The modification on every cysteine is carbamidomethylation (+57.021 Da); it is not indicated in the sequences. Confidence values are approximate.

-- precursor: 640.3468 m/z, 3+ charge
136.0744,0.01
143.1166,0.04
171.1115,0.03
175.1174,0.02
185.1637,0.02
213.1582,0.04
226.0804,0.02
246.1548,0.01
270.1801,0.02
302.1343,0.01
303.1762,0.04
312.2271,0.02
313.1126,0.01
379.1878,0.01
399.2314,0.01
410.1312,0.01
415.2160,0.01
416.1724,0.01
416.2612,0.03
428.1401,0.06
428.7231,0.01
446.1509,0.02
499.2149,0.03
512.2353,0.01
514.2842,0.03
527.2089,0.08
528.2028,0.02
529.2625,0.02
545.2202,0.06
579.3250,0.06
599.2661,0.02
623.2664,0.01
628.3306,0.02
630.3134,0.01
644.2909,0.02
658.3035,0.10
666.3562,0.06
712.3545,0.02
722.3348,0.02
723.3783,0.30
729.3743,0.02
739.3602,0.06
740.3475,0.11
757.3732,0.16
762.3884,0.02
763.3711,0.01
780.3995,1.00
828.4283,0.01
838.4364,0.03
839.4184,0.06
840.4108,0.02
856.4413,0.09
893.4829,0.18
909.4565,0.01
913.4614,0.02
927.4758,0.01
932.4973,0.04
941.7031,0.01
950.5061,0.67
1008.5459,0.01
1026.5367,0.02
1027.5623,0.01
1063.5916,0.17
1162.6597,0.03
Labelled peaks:
y1 +R	175.1174
y2 +A	246.1548
y3 +G	303.1762
y4 +L	416.2612
y5 +Y	579.3250
y6 +S	666.3562
y7 +G	723.3783
y8 +G	780.3995
y9 +I	893.4829
y10 +G	950.5061
y11 +I	1063.5916
y12 +V	1162.6597
b4	446.1509
b5 +V	545.2202
b6 +L	658.3035
b7 +V	757.3732
b8 +V	856.4413
b10 +IG	1026.5367
y4-NH3	399.2314
y8-H2O	762.3884
y8-NH3	763.3711
y10-H2O	932.4973
b2-H2O	226.0804
b3-H2O	313.1126
b4-H2O	428.1401
b5-H2O	527.2089
b7-H2O	739.3602
b7-NH3	740.3475
b8-H2O	838.4364
b8-NH3	839.4184
a6	630.3134
a7	729.3743
internal IG-CO	143.1166
internal IG	171.1115
internal VL-CO	185.1637
internal VL	213.1582
internal VIG	270.1801
internal SDV	302.1343
internal VLV	312.2271
internal SDVL	415.2160
Y immonium	136.0744
Putative peptide: ENSDVLVVIGIGGSYLGAR
Probability correct: 99%
Monoisotopic mass: 1918.0160 Da
Precursor mass error: +1.3 ppm
Intensity explained: 91%
Backbone bonds with an ion: 15 of 18
Taxon: Staphylococcus aureus
Observed mass: 1918.019 Da
Residues the ladder does not order: E1-D4

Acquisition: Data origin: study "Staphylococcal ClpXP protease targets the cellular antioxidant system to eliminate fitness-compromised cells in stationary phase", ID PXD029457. The sample material stems from Staphylococcus aureus. Digestion was done with trypsin. Instrument: Orbitrap Fusion Lumos.